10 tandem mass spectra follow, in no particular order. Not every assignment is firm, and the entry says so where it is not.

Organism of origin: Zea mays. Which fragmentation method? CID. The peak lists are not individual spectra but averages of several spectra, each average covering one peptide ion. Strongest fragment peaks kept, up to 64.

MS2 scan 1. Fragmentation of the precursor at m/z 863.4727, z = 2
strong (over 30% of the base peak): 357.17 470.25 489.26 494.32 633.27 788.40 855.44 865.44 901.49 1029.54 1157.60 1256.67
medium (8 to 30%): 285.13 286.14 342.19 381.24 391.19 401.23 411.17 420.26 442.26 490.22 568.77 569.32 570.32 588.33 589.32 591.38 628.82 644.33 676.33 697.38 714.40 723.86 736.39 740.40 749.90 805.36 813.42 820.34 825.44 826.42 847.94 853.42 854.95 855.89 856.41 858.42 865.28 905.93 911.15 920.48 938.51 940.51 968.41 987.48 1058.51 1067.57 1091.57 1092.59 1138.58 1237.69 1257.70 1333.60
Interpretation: VEQIVQQLEAVN[Deamidated]QVK (confidence 0.55); alternatively VEQIVQQLEAVNQ[Deamidated]VK (confidence 0.45)
These differ only in where the modification sits.
Labelled peaks (top candidate):
  489.26 y4
  588.33 y5 +V
  788.40 y7 +EA
  901.49 y8 +L
  1029.54 y9 +Q
  1157.60 y10 +Q
  1256.67 y11 +V
  357.17 b3 +VEQ
  470.25 b4 +I
  569.32 b5 +V
  697.38 b6 +Q
  825.44 b7 +Q
  938.51 b8 +L
  1067.57 b9 +E
  1138.58 b10 +A
  740.40 y13-H2O^2
  442.26 a4
  854.95 parent-NH3^2
  286.14 internal AVN[Deamidated]
  1257.70 y11 M+1

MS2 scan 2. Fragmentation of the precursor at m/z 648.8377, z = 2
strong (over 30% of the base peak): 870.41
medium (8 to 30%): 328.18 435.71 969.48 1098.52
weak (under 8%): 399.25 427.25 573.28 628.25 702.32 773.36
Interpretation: VVEVPAEEEAPK (confidence 0.99)
Monoisotopic mass: 1295.6609 Da
Residues the ladder does not order: E8-K12
Labelled peaks:
  573.28 y5
  702.32 y6 +E
  773.36 y7 +A
  870.41 y8 +P
  435.71 y8^2
  969.48 y9 +V
  1098.52 y10 +E
  328.18 b3 +VVE
  427.25 b4 +V
  399.25 a4

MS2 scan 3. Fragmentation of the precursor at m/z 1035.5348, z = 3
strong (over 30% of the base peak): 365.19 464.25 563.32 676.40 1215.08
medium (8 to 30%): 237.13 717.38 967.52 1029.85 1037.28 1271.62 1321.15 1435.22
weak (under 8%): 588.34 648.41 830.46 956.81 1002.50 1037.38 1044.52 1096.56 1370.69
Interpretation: VHQVVLPEDAVDYETVTLEHIESNIVR (confidence 0.90)
Monoisotopic mass: 3103.5826 Da
Residues the ladder does not order: P7-D9, A10-L18, S23-R27
Labelled peaks:
  588.34 y5
  717.38 y6 +E
  830.46 y7 +I
  967.52 y8 +H
  1096.56 y9 +E
  1044.52 y18^2
  1215.08 y21^2 +PED
  1271.62 y22^2 +L
  1321.15 y23^2 +V
  1370.69 y24^2 +V
  956.81 y25^3 +Q
  1002.50 y26^3 +H
  237.13 b2 +VH
  365.19 b3 +Q
  464.25 b4 +V
  563.32 b5 +V
  676.40 b6 +L
  648.41 a6
  1029.85 parent-NH3^3

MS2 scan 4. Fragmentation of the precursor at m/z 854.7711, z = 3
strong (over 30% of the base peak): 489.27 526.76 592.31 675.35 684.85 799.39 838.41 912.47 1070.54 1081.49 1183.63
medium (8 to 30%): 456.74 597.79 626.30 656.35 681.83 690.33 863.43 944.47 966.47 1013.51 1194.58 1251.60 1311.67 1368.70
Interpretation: VPYDPNLITGIQGLN[Deamidated]QYWSNIR (confidence 0.95)
Monoisotopic mass: 2561.2914 Da
Residues the ladder does not order: V1-L7, S19-R22
Labelled peaks:
  489.27 y4
  675.35 y5 +W
  838.41 y6 +Y
  966.47 y7 +Q
  1081.49 y8 +N[Deamidated]
  1194.58 y9 +L
  597.79 y9^2
  1251.60 y10 +G
  626.30 y10^2
  690.33 y11^2 +Q
  799.39 b7
  912.47 b8 +I
  1013.51 b9 +T
  1070.54 b10 +G
  1183.63 b11 +I
  1311.67 b12 +Q
  1368.70 b13 +G
  681.83 y11-NH3^2

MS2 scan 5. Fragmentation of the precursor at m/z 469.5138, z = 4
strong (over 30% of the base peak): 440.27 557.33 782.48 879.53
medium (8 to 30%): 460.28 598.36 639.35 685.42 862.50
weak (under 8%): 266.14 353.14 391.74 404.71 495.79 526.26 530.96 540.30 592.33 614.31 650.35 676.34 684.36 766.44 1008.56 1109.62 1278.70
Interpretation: VGEPSKPATEPPKPSVVR (confidence 0.90)
Monoisotopic mass: 1874.0262 Da
Residues the ladder does not order: V1-K6, P7-A8, S15-R18
Labelled peaks:
  460.28 y4
  557.33 y5 +P
  685.42 y6 +K
  782.48 y7 +P
  391.74 y7^2
  879.53 y8 +P
  440.27 y8^2
  1008.56 y9 +E
  1109.62 y10 +T
  639.35 y12^2 +PA
  862.50 y8-NH3
  495.79 y9-H2O^2

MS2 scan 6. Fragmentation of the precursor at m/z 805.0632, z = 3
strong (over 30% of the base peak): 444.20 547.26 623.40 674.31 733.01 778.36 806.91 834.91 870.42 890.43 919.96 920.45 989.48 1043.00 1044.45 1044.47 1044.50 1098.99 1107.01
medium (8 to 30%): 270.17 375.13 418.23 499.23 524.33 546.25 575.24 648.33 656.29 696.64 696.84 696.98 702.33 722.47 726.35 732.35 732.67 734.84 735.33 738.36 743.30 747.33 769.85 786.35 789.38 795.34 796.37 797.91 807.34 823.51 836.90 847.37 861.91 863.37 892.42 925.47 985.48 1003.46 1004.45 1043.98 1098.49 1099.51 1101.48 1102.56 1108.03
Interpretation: TVQDMVALSGGHTLGVAHC[Carbamidomethyl]ANFK (confidence 0.90)
Monoisotopic mass: 2412.1678 Da
Residues the ladder does not order: T1-V2, G10-L14, G15-V16, A17-K23
Labelled peaks:
  847.37 y7
  1003.46 y9 +GV
  734.84 y14^2
  778.36 y15^2 +S
  834.91 y16^2 +L
  870.42 y17^2 +A
  919.96 y18^2 +V
  985.48 y19^2 +M
  1043.00 y20^2 +D
  1107.01 y21^2 +Q
  444.20 b4
  575.24 b5 +M
  674.31 b6 +V
  1099.51 y10-NH3
  726.35 y14-NH3^2
  769.85 y15-NH3^2
  861.91 y17-NH3^2
  1098.49 y21-NH3^2
  656.29 b6-H2O
  696.84 b14-H2O^2
  270.17 internal LGV
  375.13 internal QDM
  735.33 y14^2 M+1

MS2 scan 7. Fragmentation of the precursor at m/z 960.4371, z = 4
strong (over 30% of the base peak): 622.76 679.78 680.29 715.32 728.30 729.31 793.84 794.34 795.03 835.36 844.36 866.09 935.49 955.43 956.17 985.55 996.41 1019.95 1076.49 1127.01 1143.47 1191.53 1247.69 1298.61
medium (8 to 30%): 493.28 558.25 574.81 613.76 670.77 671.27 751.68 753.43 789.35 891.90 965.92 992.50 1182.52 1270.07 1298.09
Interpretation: YFDAHFTNFTGGVETIENC[Carbamidomethyl]VC[Carbamidomethyl]LHEEDHGILWK (confidence 0.90)
Monoisotopic mass: 3837.7192 Da
Residues the ladder does not order: Y1-N8, N18-D26, H27-K32
Labelled peaks:
  753.43 y6
  955.43 y15^2
  1019.95 y16^2 +E
  1076.49 y17^2 +I
  1127.01 y18^2 +T
  751.68 y18^3
  1191.53 y19^2 +E
  1298.09 y22^2 +GGV
  996.41 b8
  1143.47 b9 +F
  622.76 b10^2 +T
  679.78 b12^2 +GG
  729.31 b13^2 +V
  793.84 b14^2 +E
  844.36 b15^2 +T
  1182.52 y19-H2O^2
  613.76 b10-H2O^2
  670.77 b12-H2O^2
  671.27 b12-NH3^2
  835.36 b15-H2O^2
  891.90 b16-H2O^2
  956.17 parent-NH3^4
  680.29 b12^2 M+1
  794.34 b14^2 M+1
  1298.61 y22^2 M+1

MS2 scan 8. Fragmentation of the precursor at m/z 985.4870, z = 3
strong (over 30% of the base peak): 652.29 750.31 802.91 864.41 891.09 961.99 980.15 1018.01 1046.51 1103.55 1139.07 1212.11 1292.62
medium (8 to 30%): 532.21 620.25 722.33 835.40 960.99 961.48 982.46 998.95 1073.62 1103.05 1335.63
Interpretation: VGQSC[Carbamidomethyl]FAIGNPYGYEHTLTTGVISGLGR (confidence 0.90)
Monoisotopic mass: 2953.4392 Da
Residues the ladder does not order: V1-Q3, S4-C5, F6-A7, P11-T17, L18-R28
Labelled peaks:
  1073.62 y11
  960.99 y18^2
  1018.01 y19^2 +N
  1046.51 y20^2 +G
  1103.05 y21^2 +I
  1212.11 y23^2 +FA
  1335.63 y25^2 +SC[Carbamidomethyl]
  532.21 b5
  750.31 b7 +FA
  961.48 y18^2 M+1
  1103.55 y21^2 M+1

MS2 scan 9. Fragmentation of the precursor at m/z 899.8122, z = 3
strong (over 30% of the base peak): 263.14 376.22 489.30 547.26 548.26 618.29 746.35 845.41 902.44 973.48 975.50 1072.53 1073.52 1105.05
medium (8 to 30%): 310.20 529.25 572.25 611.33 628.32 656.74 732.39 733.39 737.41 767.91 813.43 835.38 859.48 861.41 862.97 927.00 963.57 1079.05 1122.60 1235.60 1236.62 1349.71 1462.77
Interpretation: VYLLPNFQFVQIYVAGVQAPSMGR (confidence 0.99)
Monoisotopic mass: 2696.4149 Da
Residues the ladder does not order: V1-Y2, P5-Q8, V10-Q11, P20-R24
Labelled peaks:
  547.26 y5
  618.29 y6 +A
  746.35 y7 +Q
  845.41 y8 +V
  902.44 y9 +G
  973.48 y10 +A
  1072.53 y11 +V
  1235.60 y12 +Y
  1105.05 y20^2
  263.14 b2 +VY
  376.22 b3 +L
  489.30 b4 +L
  975.50 b8
  1122.60 b9 +F
  1349.71 b11 +VQ
  1462.77 b12 +I
  529.25 y5-H2O
  1073.52 y11 M+1

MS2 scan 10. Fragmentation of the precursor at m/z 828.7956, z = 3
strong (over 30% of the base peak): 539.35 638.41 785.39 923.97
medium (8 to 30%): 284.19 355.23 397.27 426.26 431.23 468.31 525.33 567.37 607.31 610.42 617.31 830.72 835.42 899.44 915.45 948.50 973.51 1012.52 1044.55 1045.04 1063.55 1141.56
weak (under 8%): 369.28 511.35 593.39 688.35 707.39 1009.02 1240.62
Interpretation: VLAIAAVPPAVNQVELNPAWQQR (confidence 0.99)
Monoisotopic mass: 2483.3649 Da
Residues the ladder does not order: V1-A3, P8-Q13, Q21-R23
Labelled peaks:
  431.23 y3 +QQR
  617.31 y4 +W
  688.35 y5 +A
  785.39 y6 +P
  899.44 y7 +N
  1012.52 y8 +L
  1141.56 y9 +E
  1240.62 y10 +V
  923.97 y16^2
  973.51 y17^2 +V
  1009.02 y18^2 +A
  1044.55 y19^2 +A
  284.19 b3 +VLA
  397.27 b4 +I
  468.31 b5 +A
  539.35 b6 +A
  638.41 b7 +V
  915.45 y16-NH3^2
  369.28 a4
  511.35 a6
  610.42 a7
  355.23 internal IAAV
  607.31 internal PPAVNQ
  1045.04 y19^2 M+1